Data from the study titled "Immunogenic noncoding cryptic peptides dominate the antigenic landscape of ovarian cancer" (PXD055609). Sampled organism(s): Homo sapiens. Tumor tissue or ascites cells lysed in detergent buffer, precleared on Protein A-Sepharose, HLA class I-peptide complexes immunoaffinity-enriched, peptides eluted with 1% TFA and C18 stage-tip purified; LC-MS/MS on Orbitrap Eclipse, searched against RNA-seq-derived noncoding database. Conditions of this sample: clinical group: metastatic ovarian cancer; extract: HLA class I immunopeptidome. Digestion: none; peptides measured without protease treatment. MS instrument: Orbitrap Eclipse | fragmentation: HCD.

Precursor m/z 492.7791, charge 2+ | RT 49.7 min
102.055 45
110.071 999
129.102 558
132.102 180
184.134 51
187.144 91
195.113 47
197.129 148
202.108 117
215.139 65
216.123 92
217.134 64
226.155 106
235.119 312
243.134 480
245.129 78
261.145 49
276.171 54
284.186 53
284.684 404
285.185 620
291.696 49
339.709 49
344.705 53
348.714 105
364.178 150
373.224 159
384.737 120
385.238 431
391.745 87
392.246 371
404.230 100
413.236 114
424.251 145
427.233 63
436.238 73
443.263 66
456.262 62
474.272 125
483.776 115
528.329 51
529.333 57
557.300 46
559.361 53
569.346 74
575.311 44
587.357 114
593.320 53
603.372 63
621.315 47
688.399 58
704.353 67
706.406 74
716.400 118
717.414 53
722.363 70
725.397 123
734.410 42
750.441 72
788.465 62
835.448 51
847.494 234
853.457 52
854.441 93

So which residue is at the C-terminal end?
Leucine or isoleucine, written L/I.

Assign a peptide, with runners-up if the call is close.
{"HPFKTIEL": "99%"}

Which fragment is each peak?
132.102: y1; 261.145: y2; 603.372: y5; 750.441: y6; 847.494: y7; 424.251: y7^2; 235.119: b2; 853.457: b7; 427.233: b7^2; 243.134: y2-18; 364.178: b3-18; 593.320: b5-18; 706.406: b6-18; 835.448: b7-18; 483.776: parent-18^2; 373.224: internal-PFK; 474.272: internal-PFKT; 587.357: internal-PFKTI; 716.400: internal-PFKTIE; 102.055: immonium E; 110.071: immonium H

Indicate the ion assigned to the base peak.
m/z 110.071 = immonium H; the immonium ion of histidine.

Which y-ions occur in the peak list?
y1, y2, y5, y6 and y7.

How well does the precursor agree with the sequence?
By calculation the m/z is 492.7793, which means an error of -0.4 ppm.

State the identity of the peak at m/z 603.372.
m/z 603.372: y5, the last 5 residues (KTIEL), charge 1+.